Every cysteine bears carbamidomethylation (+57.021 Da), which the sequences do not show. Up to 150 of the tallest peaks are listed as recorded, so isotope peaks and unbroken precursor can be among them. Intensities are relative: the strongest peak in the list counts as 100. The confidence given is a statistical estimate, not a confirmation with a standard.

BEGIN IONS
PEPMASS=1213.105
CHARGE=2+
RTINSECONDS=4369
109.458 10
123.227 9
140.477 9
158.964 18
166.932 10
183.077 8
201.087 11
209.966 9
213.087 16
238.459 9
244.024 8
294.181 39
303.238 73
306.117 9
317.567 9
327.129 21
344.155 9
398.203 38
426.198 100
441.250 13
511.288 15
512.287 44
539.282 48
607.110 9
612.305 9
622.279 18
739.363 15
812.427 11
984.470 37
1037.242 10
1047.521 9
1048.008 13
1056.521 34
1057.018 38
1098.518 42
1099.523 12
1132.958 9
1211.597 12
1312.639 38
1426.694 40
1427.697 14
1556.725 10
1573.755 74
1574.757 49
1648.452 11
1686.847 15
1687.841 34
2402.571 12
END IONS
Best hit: EALPDGGVIFNTLNGDSNVAFFK
Assignment confidence: 99%
Monoisotopic mass: 2424.1961 Da
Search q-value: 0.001
Measured neutral mass: 2424.195 Da
Stretches of unproven order: E1-A2, P4-V8, T12-L13, G15-D16, S17-V19, F22-K23
Annotation: 183.08 b(2)-H2O, 201.09 b(2), 213.09 internal-PD, 294.18 y(2), 327.13 internal-PDGG, 426.20 internal-PDGGV, 441.25 y(3), 512.29 y(4), 539.28 internal-PDGGVI, 622.28 b(7)-H2O, 739.36 b(8), 812.43 y(7), 984.47 y(9), 1047.52 y(20)-H2O^2+, 1048.01 y(20)-NH3^2+, 1056.52 y(20)^2+, 1057.02 y(20)^2+ isotope, 1098.52 y(10), 1099.52 y(10) isotope, 1312.64 y(12), 1426.69 y(13), 1427.70 y(13) isotope, 1556.73 y(14)-NH3, 1573.76 y(14), 1574.76 y(14) isotope, 1686.85 y(15)

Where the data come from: Sample origin: Synechocystis sp. PCC 6803. Sample details: strain: FLAG-ChlG/ΔchlG/ΔhliC; genotype: FLAG-tagged ChlG, chlG deletion, hliC knockout; material: thylakoid membranes; treatment: high light (300 µmol photons m-2 s-1); time: 2 h high light; medium: BG11; extract: anti-FLAG pulldown of FLAG-ChlG complexes. The sample was digested using trypsin. The measurements were made on Q Exactive HF.